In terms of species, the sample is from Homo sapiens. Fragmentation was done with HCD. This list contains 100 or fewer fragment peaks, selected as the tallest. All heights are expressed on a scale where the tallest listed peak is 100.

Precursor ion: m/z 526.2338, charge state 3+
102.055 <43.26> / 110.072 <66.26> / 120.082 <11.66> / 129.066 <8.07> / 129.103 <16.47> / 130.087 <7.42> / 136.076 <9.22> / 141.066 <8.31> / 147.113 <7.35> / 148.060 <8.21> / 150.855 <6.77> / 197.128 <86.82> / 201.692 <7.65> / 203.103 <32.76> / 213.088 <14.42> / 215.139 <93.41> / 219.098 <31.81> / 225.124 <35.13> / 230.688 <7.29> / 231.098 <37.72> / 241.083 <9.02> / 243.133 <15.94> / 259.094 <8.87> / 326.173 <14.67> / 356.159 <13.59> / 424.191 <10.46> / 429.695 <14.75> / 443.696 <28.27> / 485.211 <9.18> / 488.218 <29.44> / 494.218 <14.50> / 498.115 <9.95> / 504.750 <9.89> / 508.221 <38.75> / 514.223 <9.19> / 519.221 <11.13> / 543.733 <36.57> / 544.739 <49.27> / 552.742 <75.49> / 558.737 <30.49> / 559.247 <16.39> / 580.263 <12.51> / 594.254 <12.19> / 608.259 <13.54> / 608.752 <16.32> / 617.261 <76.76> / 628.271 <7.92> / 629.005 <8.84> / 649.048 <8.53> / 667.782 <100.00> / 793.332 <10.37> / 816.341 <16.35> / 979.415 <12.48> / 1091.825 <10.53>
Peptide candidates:
#1 ELTEEQGRDYHAE [99%]
Modifications: none | Molecular formula: C65H97N19O27 | Theoretical neutral mass: 1575.6801 Da | Error: -0.4 ppm | Backbone bonds with an ion: 9 of 12 | From protein: Enoyl-CoA hydratase domain-containing protein 3, mitochondrial (ECHDC3, Q96DC8) | Location: 111-123 | Species: Homo sapiens | Observed mass: 1575.680 Da | Residues the ladder does not order: E1-L2, G7-D9
Annotation: 667.782 y11 2+, 215.139 a2, 617.261 y10 2+, 552.742 y9 2+, 110.072 Imm-H, 102.055 a1, 231.098 int. TE, 543.733 y9-H2O 2+, 225.124 b2-H2O, 203.103 int. TE-CO, 219.098 y2, 488.218 y8 2+, 608.752 y10-NH3 2+, 243.133 b2, 326.173 b3-H2O, 213.088 int. TE-H2O, 356.159 y3, 608.259 y10-H2O 2+, 519.221 y4, 424.191 y7 2+, 136.076 Imm-Y, 241.083 int. EE-H2O, 259.094 int. EE, 148.060 y1